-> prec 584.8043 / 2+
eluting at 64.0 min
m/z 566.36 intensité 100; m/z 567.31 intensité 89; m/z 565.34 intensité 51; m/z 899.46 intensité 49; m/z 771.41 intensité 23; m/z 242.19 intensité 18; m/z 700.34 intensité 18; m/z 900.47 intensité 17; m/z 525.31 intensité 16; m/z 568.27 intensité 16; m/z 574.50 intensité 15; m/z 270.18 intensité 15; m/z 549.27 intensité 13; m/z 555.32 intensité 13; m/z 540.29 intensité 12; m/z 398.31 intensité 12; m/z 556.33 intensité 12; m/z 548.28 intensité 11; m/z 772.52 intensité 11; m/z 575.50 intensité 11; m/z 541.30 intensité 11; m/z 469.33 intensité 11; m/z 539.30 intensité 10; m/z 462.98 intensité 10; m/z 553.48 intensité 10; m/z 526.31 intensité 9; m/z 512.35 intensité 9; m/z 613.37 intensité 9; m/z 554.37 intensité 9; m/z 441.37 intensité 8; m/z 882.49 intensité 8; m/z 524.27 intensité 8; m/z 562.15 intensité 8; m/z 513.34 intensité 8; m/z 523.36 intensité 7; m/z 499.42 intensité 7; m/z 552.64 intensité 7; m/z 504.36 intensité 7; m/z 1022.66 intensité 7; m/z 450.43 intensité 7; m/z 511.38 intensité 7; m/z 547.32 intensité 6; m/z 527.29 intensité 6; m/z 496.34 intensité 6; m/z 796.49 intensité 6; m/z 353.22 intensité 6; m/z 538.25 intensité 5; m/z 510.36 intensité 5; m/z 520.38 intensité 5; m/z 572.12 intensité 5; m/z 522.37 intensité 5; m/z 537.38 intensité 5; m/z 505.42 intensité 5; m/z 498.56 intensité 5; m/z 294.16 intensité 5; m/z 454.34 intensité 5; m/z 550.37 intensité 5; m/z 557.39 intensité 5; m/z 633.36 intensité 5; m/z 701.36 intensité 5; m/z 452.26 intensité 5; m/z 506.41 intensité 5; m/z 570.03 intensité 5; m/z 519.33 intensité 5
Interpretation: K(fo)IQASTM(ox)AFK [likely, 65%]; else (fo)-KIQASTM(ox)AFK [long shot, 20%]
Localization is not certain.
Protein match: Transgelin-2 (TAGLN2, P37802)
Species: Homo sapiens
Neutral mass: 1167.594 Da
Annotation for the first candidate:
242.19: a(2)
270.18: b(2)
294.16: y(2)
398.31: b(3)
441.37: a(4) or y(8)-H2O^2
450.43: y(8)^2
452.26: b(4)-NH3
469.33: b(4)
512.35: y(4)
538.25: b(5)-H2O
539.30: b(5)-NH3
613.37: y(5)
700.34: y(6)
701.36: y(6)+i
771.41: y(7)
772.52: y(7)+i
899.46: y(8)
900.47: y(8)+i
1022.66: b(9)

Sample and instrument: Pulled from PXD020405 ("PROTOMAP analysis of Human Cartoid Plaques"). The sample was taken from Homo sapiens. The study compares the proteome of ruptured (ulcerated) regions of human carotid atherosclerotic plaques with stable plaque tissue from the same specimens, using the PROTOMAP approach. The sample: material: carotid atherosclerotic plaque tissue; clinical group: carotid atherosclerosis; method: SDS-PAGE in-gel tryptic digest, label-free LC-MS/MS; fraction: gel band 20. Protease used: trypsin. Fragmentation | CID. MS2 resolution: low (0.5 m/z tolerance).